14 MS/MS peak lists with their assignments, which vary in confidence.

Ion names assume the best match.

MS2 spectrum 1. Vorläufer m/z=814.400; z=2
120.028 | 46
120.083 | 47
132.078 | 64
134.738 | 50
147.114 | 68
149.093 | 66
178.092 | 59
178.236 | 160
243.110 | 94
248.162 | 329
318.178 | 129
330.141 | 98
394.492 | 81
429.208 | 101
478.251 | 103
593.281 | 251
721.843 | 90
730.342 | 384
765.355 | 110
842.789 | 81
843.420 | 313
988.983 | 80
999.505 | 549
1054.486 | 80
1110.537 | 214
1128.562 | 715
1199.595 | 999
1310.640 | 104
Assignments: y1+ = 147.114 | internal-NQ = 243.110 | y2+ = 248.162 | internal-SNQ = 330.141 | b4+ = 429.208 | y4+ = 478.251 | y5+ = 593.281 | y6+ = 730.342 | y7+ = 843.420 | y9+ = 999.505 | y10-H2O+ = 1110.537 | y10+ = 1128.562 | y11+ = 1199.595 | y12-NH3+ = 1310.640
Best match: VSNQAEGVLHDTETK
Confidence: very high
Theoretical neutral mass: 1626.7849 Da

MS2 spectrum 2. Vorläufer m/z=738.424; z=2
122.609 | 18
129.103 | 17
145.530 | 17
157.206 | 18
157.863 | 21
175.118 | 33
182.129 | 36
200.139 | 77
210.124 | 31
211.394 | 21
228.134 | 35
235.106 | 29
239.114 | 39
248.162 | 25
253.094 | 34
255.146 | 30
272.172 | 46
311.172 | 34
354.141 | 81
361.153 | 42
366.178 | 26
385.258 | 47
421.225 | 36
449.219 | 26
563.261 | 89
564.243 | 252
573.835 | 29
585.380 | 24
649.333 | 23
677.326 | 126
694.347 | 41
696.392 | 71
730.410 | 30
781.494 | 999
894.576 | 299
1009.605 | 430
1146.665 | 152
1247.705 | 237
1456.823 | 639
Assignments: y1+ = 175.118 | a2+ = 200.139 | b2-H2O+ = 210.124 | b2+ = 228.134 | internal-TH = 239.114 | internal-HD = 253.094 | y2-NH3+ = 255.146 | y2+ = 272.172 | b3-H2O+ = 311.172 | internal-THD = 354.141 | internal-HDI = 366.178 | y3+ = 385.258 | b4-NH3+ = 449.219 | b5-H2O+ = 563.261 | b5-NH3+ = 564.243 | y10++ = 573.835 | b6-NH3+ = 677.326 | b6+ = 694.347 | y7+ = 781.494 | y8+ = 894.576 | y9+ = 1009.605 | y10+ = 1146.665 | y11+ = 1247.705
Best match: QVTHDIPVTVIPR picked at isotope +1
Confidence: very high
Theoretical neutral mass: 1473.8304 Da

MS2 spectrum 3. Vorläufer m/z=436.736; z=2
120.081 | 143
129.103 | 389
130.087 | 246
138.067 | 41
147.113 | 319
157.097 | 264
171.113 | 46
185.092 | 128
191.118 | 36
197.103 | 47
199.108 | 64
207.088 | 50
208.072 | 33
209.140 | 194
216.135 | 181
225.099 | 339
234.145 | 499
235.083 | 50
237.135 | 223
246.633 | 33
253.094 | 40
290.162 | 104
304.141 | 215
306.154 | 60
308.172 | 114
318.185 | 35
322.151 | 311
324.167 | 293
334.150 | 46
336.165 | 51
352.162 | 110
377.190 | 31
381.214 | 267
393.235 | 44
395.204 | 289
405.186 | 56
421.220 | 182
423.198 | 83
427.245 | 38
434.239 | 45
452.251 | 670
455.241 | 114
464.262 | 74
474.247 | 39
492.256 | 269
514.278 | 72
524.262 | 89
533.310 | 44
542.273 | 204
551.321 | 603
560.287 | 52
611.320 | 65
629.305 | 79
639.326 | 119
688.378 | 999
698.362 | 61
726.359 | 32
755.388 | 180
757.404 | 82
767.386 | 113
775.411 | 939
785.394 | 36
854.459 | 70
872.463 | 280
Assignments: imm(F) = 120.081 | y1-H2O+ = 129.103 | y1-NH3+ = 130.087 | y1+ = 147.113 | a2+ = 157.097 | internal-VA = 171.113 | b2+ = 185.092 | internal-SH-CO = 197.103 | internal-SH-H2O = 207.088 | internal-HV-CO = 209.140 | y2-H2O+ = 216.135 | internal-SH = 225.099 | y2+ = 234.145 | internal-HV = 237.135 | b5++ = 246.633 | b3-H2O+ = 304.141 | internal-HVA = 308.172 | internal-VAF = 318.185 | b3+ = 322.151 | internal-SHV = 324.167 | y3+ = 381.214 | internal-SHVA = 395.204 | b4+ = 421.220 | y4-H2O+ = 434.239 | y4+ = 452.251 | internal-HVAF = 455.241 | a5+ = 464.262 | b5-H2O+ = 474.247 | b5+ = 492.256 | y5-H2O+ = 533.310 | y5+ = 551.321 | b6+ = 639.326 | y6+ = 688.378 | a7+ = 698.362 | b7+ = 726.359 | y7-H2O+ = 757.404 | y7+ = 775.411 | prec+ = 872.463
Best match: PSHVAFSK
Confidence: very high
Theoretical neutral mass: 871.4552 Da

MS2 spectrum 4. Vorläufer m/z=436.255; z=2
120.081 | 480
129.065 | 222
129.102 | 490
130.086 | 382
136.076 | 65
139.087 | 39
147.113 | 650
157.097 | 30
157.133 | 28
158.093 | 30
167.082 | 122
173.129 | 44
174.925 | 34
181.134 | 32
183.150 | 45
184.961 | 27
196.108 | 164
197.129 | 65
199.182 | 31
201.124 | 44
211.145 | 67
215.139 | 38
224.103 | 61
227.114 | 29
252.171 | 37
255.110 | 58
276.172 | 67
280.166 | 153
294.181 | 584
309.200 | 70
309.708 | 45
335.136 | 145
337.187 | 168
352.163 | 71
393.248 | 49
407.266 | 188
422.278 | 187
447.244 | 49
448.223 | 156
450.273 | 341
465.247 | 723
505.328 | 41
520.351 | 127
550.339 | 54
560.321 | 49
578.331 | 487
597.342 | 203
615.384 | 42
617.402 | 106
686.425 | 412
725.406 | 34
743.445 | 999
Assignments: imm(F) = 120.081 | b2+ = 129.065 | y1-H2O+ = 129.102 | y1-NH3+ = 130.086 | internal-S(-18.01)P-CO = 139.087 | y1+ = 147.113 | a3+ = 158.093 | internal-S(-18.01)P = 167.082 | internal-PL-CO = 183.150 | internal-PL = 211.145 | internal-GS(-18.01)P = 224.103 | a4+ = 227.114 | b4+ = 255.110 | y2-H2O+ = 276.172 | internal-S(-18.01)PL = 280.166 | y2+ = 294.181 | internal-GS(-18.01)PL = 337.187 | b5+ = 352.163 | internal-S(-18.01)PLI = 393.248 | y3+ = 407.266 | b6+ = 465.247 | y4+ = 520.351 | a7+ = 550.339 | b7-H2O+ = 560.321 | b7+ = 578.331 | y5+ = 617.402 | y6+ = 686.425 | b8+ = 725.406 | y7+ = 743.445
Best match: GAGS(-18.01)PLIFK
Confidence: high
Theoretical neutral mass: 870.4963 Da

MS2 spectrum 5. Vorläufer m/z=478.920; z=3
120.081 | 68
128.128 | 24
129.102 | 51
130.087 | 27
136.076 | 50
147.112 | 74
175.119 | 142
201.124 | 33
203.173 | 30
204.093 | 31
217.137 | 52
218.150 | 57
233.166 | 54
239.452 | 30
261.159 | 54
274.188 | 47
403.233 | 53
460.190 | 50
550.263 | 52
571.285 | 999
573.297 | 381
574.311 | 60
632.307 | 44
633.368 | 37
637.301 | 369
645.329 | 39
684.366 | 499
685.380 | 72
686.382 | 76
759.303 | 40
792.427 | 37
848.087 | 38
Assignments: y1+ = 175.119 | internal-LS = 201.124 | y2+ = 274.188 | y3+ = 403.233 | y4+ = 550.263 | b5+ = 571.285 | y5-CH4SO+ = 573.297 | y5+ = 637.301 | b6+ = 684.366 | y6-CH4SO+ = 686.382
Best match: RADIDLLSM(+15.99)EVR picked at isotope +1
Confidence: very high
Theoretical neutral mass: 1432.7344 Da

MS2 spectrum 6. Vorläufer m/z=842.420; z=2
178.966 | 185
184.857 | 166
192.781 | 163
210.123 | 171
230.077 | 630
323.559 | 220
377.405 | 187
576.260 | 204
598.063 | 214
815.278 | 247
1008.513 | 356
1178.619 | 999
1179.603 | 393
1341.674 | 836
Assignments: b2+ = 230.077 | y9+ = 1008.513 | y11+ = 1178.619 | y12+ = 1341.674
Best match: DNIYGINN(+0.98)YASGIIR
Confidence: low
Other candidates: DNIYGIN(+0.98)NYASGIIR (low)
The fragments leave the site open.

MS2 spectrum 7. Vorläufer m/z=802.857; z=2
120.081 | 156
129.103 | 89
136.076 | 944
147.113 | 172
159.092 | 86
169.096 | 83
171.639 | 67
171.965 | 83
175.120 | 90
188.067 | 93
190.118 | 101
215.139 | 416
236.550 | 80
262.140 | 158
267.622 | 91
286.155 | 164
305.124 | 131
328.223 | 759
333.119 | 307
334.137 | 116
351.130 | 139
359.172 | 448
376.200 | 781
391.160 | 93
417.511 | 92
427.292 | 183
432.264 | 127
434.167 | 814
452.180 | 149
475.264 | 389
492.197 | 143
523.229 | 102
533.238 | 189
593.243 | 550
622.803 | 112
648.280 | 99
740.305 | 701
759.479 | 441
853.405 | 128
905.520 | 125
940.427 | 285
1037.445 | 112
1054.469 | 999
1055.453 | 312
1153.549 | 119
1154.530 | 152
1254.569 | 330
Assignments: imm(F) = 120.081 | y1-H2O+ = 129.103 | imm(Y) = 136.076 | y1+ = 147.113 | b2+ = 188.067 | y2+ = 262.140 | b3-H2O+ = 333.119 | b3+ = 351.130 | b4-H2O+ = 434.167 | b4+ = 452.180 | y4+ = 492.197 | b5-H2O+ = 533.238 | y5+ = 593.243 | y6+ = 740.305 | y7+ = 853.405 | y8+ = 940.427 | y9-NH3+ = 1037.445 | y9+ = 1054.469 | y10+ = 1153.549 | y11+ = 1254.569
Best match: (+43.01)-GSYTVNSLFTDDDK
Confidence: high
Theoretical neutral mass: 1603.7002 Da

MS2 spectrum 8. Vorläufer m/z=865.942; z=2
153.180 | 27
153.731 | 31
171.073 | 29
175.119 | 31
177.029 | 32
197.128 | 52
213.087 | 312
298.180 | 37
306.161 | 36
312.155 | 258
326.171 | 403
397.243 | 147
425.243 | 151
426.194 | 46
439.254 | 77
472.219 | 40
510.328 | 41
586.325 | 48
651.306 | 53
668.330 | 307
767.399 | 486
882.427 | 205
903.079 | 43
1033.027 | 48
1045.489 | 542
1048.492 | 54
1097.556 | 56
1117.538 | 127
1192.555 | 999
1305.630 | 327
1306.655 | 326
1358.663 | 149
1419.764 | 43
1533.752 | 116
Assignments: y1+ = 175.119 | b2+ = 197.128 | internal-PD = 213.087 | y2+ = 306.161 | b3+ = 312.155 | internal-PDI = 326.171 | a4+ = 397.243 | b4+ = 425.243 | y3-NH3+ = 426.194 | internal-PDIL = 439.254 | internal-PDILF = 586.325 | y5-NH3+ = 651.306 | y5+ = 668.330 | y6+ = 767.399 | y7+ = 882.427 | y8+ = 1045.489 | y9+ = 1192.555 | y10+ = 1305.630 | y12+ = 1533.752
Best match: VPDILFYDVPQHMR picked at isotope +1
Confidence: very high
Theoretical neutral mass: 1728.8658 Da

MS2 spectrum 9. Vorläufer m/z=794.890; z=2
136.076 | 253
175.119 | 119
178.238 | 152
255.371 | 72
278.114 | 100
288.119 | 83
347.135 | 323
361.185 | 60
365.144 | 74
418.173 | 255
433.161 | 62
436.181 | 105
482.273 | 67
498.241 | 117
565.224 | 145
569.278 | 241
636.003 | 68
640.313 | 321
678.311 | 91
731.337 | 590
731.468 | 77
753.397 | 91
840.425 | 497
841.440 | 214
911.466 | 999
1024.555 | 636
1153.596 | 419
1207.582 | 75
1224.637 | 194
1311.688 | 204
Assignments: imm(Y) = 136.076 | y1+ = 175.119 | b2+ = 278.114 | internal-SAE = 288.119 | b3-H2O+ = 347.135 | y3+ = 361.185 | b3+ = 365.144 | b4-H2O+ = 418.173 | b4+ = 436.181 | y4+ = 498.241 | b5+ = 565.224 | y5+ = 569.278 | y6+ = 640.313 | b6+ = 678.311 | b7-H2O+ = 731.337 | y7+ = 753.397 | y8+ = 840.425 | y9+ = 911.466 | y10+ = 1024.555 | y11+ = 1153.596 | y12+ = 1224.637
Best match: (+43.01)-AYSAELASLAAHADR
Confidence: high
Theoretical neutral mass: 1587.7641 Da

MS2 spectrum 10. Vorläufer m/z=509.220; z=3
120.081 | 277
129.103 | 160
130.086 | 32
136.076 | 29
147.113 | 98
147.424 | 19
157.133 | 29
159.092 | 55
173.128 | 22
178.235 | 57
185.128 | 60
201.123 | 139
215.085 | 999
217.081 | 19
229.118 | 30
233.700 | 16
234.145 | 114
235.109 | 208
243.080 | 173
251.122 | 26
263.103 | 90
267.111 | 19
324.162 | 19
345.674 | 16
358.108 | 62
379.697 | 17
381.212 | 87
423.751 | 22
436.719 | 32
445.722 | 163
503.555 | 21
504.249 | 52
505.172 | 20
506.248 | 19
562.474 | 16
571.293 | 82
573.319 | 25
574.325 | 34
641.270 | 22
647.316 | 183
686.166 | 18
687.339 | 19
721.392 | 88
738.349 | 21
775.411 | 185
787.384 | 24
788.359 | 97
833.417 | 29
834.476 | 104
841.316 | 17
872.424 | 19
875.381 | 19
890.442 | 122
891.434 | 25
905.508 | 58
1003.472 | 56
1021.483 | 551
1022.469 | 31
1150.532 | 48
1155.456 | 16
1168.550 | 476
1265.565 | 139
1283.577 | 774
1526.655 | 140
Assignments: imm(F) = 120.081 | y1-H2O+ = 129.103 | y1-NH3+ = 130.086 | y1+ = 147.113 | a2+ = 215.085 | y2+ = 234.145 | internal-FS = 235.109 | b2+ = 243.080 | internal-DF = 263.103 | internal-HE = 267.111 | y5++ = 324.162 | b3+ = 358.108 | y6-NH3++ = 379.697 | y3+ = 381.212 | y7-H2O++ = 436.719 | y7++ = 445.722 | b4+ = 505.172 | y5+ = 647.316 | y6+ = 775.411 | y7-H2O+ = 872.424 | y7+ = 890.442 | y8-H2O+ = 1003.472 | y8+ = 1021.483 | y9-H2O+ = 1150.532 | y9+ = 1168.550 | y10-H2O+ = 1265.565 | y10+ = 1283.577
Best match: C(+39.99)VDFMDKHEFSK
Confidence: moderate

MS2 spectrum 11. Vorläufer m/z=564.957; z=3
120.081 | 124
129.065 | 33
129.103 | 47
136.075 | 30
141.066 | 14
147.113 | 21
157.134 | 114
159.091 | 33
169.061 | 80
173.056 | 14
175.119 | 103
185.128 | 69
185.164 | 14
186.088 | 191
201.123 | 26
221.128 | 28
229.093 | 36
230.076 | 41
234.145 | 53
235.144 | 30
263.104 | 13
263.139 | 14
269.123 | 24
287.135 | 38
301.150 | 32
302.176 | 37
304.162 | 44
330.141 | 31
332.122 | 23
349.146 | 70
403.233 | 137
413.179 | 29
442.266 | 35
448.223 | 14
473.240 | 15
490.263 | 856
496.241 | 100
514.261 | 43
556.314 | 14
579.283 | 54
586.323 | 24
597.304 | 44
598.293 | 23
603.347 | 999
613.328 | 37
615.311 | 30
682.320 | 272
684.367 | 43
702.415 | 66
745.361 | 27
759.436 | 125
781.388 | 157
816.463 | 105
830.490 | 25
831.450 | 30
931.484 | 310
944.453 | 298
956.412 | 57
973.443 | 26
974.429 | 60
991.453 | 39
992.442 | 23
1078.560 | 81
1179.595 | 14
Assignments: imm(F) = 120.081 | a2+ = 157.134 | internal-N(+0.98)G = 173.056 | y1+ = 175.119 | b2+ = 185.128 | internal-IS = 201.123 | internal-NN = 229.093 | internal-N(+0.98)GG = 230.076 | internal-FN(+0.98) = 263.104 | y2-NH3+ = 287.135 | y5++ = 302.176 | y2+ = 304.162 | internal-NNT = 330.141 | y3+ = 403.233 | y4-NH3+ = 473.240 | y4+ = 490.263 | b5+ = 514.261 | y5-NH3+ = 586.323 | b6-H2O+ = 597.304 | y5+ = 603.347 | b6+ = 615.311 | y6+ = 702.415 | b7-NH3+ = 745.361 | y7+ = 759.436 | y8+ = 816.463 | y9+ = 931.484 | b10-H2O+ = 973.443 | b10-NH3+ = 974.429 | b10+ = 991.453 | y10+ = 1078.560 | y11+ = 1179.595
Best match: ALNNTTFN(+0.98)GGVISVER
Confidence: very high
Theoretical neutral mass: 1691.8479 Da

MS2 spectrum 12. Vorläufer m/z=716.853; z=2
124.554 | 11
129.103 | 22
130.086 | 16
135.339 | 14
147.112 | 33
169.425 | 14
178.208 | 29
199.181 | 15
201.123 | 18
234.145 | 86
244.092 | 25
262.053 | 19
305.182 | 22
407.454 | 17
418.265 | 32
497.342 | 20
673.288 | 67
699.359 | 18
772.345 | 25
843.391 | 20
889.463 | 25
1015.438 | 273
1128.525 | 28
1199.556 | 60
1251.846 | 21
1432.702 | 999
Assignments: y1-H2O+ = 129.103 | y1-NH3+ = 130.086 | y1+ = 147.112 | y2+ = 234.145 | internal-AGD = 244.092 | y3+ = 305.182 | y4+ = 418.265 | b6+ = 673.288 | b7+ = 772.345 | b8+ = 843.391 | y9+ = 889.463 | b10+ = 1015.438 | b11+ = 1128.525 | b12+ = 1199.556 | prec+ = 1432.702
Best match: M(+15.99)VDT(-18.01)VEVAGDLASK
Confidence: low
Other candidates: M(+15.99)VD(-18.01)TVEVAGDLASK (low)
The fragments leave the site open.

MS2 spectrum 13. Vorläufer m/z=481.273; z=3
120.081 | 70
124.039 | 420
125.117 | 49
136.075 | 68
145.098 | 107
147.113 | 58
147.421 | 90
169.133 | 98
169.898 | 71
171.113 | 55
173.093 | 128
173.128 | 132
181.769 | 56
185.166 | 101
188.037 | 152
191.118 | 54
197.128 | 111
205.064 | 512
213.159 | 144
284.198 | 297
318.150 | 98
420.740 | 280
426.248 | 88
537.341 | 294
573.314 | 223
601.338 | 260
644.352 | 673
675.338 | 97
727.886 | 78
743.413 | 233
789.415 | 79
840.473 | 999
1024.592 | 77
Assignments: imm(F) = 120.081 | y1+ = 147.113 | internal-PV-CO = 169.133 | internal-VA = 171.113 | internal-LV-CO = 185.166 | internal-PV = 197.128 | b2+ = 205.064 | internal-LV = 213.159 | internal-LVA = 284.198 | b3+ = 318.150 | y8++ = 420.740 | y4+ = 426.248 | b6-CH4SO+ = 537.341 | y5+ = 573.314 | b6+ = 601.338 | y6+ = 644.352 | y7+ = 743.413 | y8+ = 840.473 | y10+ = 1024.592
Best match: GM(+15.99)LVALPVAFAAHK picked at isotope +1
Confidence: very high
Theoretical neutral mass: 1439.7959 Da

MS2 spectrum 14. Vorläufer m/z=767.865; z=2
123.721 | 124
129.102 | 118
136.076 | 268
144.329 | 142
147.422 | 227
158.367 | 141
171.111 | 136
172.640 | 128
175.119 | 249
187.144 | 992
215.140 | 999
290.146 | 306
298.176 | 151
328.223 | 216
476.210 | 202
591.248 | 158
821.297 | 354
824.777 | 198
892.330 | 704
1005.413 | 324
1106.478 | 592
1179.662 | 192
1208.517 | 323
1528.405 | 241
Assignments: y1+ = 175.119 | a2+ = 187.144 | b2+ = 215.140 | y2+ = 290.146 | b3+ = 328.223 | y4+ = 476.210 | y7+ = 821.297 | y8+ = 892.330 | y9+ = 1005.413
Best match: TLLTTLADDN(+0.98)ADDR
Confidence: very high
Theoretical neutral mass: 1533.7158 Da

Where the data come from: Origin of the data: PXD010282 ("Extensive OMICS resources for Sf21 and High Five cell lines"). The study's record names Spodoptera frugiperda and Trichoplusia ni. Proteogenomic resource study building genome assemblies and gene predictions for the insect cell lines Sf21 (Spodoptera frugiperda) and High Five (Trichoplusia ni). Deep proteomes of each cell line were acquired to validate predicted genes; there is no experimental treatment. Cleaved with trypsin. Fragment m/z values are singly charged equivalents where a charge could be assigned, and as recorded otherwise.